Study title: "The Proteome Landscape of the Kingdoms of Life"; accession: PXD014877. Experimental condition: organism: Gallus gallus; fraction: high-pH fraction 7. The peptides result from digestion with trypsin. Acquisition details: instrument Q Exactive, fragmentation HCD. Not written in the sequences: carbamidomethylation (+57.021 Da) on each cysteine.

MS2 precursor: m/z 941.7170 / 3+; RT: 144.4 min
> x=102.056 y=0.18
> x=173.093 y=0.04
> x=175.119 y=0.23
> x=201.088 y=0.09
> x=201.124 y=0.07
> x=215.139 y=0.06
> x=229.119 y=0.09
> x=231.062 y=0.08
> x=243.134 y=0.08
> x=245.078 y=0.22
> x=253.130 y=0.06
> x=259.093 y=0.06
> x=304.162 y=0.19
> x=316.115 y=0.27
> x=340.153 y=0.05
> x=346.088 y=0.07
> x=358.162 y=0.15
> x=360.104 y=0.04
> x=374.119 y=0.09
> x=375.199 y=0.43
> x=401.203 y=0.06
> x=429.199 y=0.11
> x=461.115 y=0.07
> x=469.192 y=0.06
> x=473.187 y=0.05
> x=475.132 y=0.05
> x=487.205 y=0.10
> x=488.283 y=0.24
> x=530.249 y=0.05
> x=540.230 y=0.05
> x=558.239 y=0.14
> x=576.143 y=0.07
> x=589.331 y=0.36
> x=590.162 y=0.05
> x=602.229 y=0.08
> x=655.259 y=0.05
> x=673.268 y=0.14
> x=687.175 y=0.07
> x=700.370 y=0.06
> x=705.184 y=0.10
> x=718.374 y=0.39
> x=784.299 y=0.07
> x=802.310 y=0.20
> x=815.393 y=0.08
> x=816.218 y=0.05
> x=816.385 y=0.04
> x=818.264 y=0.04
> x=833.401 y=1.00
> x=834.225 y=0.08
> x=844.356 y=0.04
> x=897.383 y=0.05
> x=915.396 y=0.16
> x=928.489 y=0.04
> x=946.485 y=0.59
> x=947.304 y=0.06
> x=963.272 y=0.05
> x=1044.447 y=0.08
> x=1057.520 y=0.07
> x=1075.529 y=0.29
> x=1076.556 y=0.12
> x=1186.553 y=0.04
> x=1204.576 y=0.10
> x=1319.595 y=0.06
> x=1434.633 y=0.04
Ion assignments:
ion	m/z
immonium E	102.06
a(2)	173.09
y(1)	175.12
b(2)	201.09
internal DL-CO	201.12
internal TL	215.14
internal DL	229.12
internal DD	231.06
internal LE	243.13
internal ED	245.08
internal EE	259.09
y(2)	304.16
b(3)	316.12
internal EDL-H2O	340.15
internal DDD	346.09
internal EDL	358.16
internal EDD	360.10
internal EDE	374.12
y(3)	375.20
a(4)	401.20
b(4)	429.20
internal DDDD	461.12
internal DLED	473.19
internal EDDD	475.13
internal EDLE	487.21
y(4)	488.28
a(5)	530.25
b(5)-H2O	540.23
b(5)	558.24
y(5)	589.33
b(6)-H2O	655.26
b(6)	673.27
y(6)-H2O	700.37
y(6)	718.37
b(7)-H2O	784.30
b(7)	802.31
y(7)-H2O	815.39
y(7)	833.40
b(8)-H2O	897.38
b(8)	915.40
y(8)	946.49
b(9)	1044.45
y(9)-H2O	1057.52
y(9)	1075.53
y(10)-H2O	1186.55
y(10)	1204.58
y(11)	1319.60
y(12)	1434.63
Ranking:
1) AEDLEDELEDDDDDEELDETLAER, probability 99%
Modifications: none; Formula: C112H171N27O58; Theoretical neutral mass: 2822.1261 Da; Intensity explained: 88%; Bond coverage: 20 of 23; Source protein: Mitochondrial import receptor subunit TOM22 homolog (TOMM22, A0A8V0YNP8); Protein positions: 115-138; Organism: Gallus gallus; Precursor neutral mass: 2822.129 Da; Order not shown by the fragments: A1-E2